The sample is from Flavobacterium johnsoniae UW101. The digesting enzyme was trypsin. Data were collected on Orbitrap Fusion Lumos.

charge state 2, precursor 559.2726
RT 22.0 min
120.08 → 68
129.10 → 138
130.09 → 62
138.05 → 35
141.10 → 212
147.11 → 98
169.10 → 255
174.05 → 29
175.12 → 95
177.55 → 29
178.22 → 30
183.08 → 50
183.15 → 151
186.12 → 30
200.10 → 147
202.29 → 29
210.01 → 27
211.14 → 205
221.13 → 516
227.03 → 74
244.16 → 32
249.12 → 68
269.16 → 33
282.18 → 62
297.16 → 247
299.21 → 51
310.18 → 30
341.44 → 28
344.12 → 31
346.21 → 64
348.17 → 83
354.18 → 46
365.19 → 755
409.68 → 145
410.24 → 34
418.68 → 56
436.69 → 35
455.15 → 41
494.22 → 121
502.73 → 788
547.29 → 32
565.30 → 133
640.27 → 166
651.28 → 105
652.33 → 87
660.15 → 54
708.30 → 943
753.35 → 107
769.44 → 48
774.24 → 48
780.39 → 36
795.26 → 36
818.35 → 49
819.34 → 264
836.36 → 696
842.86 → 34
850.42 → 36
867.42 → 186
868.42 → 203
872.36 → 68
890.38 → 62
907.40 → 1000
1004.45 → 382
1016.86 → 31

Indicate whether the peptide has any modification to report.
Yes, this peptide carries oxidation to kynurenine on W9.

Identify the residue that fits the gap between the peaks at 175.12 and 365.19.
A difference of 190.07 is observed; it matches tryptophan (W) with oxidation to kynurenine, residue mass 190.07.

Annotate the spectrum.
  175.12 y1 +R
  365.19 y2 +W(kyn)
  651.28 y5 +GND
  708.30 y6 +G
  836.36 y7 +Q
  418.68 y7^2+
  907.40 y8 +A
  1004.45 y9 +P
  502.73 y9^2+
  211.14 b2 +IP
  282.18 b3 +A
  410.24 b4 +Q
  753.35 b8
  348.17 y2-NH3
  818.35 y7-H2O
  819.34 y7-NH3
  409.68 y7-H2O^2+
  890.38 y8-NH3
  494.22 y9-NH3^2+
  183.15 a2
  141.10 internal PA-CO
  169.10 internal PA
  200.10 internal AQ
  297.16 internal PAQ
  344.12 internal GGND
  354.18 internal PAQG

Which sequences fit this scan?
#1 IPAQGGNDW(kyn)R 0.90